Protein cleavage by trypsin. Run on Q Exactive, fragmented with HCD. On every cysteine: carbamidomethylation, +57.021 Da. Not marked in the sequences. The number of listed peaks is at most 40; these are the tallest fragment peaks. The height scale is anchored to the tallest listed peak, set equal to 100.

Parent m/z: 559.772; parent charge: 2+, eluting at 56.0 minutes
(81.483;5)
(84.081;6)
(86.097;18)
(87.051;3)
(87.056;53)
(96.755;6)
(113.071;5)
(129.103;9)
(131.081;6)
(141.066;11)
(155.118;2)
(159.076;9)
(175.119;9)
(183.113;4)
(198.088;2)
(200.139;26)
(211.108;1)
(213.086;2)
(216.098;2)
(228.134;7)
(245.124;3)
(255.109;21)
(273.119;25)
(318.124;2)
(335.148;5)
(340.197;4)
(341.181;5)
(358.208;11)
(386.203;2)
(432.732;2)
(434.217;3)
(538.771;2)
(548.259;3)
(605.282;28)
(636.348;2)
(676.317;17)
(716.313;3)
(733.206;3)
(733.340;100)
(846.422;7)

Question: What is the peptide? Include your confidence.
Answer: GTNIGAGNVCR, probability 99%

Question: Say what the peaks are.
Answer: 733.340 = y7 | 87.056 = imm N | 605.282 = y5 | 200.139 = int NI-CO | 273.119 = b3 | 255.109 = b3-H2O | 86.097 = imm L/I | 676.317 = y6 | 141.066 = b2-H2O | 358.208 = a4 | 175.119 = y1 | 159.076 = b2 | 846.422 = y8 | 228.134 = int NI | 131.081 = a2 | 335.148 = y2 | 434.217 = y3 | 548.259 = y4 | 245.124 = a3 | 716.313 = y7-NH3 | 318.124 = y2-NH3 | 198.088 = int TN-H2O | 216.098 = int TN | 386.203 = b4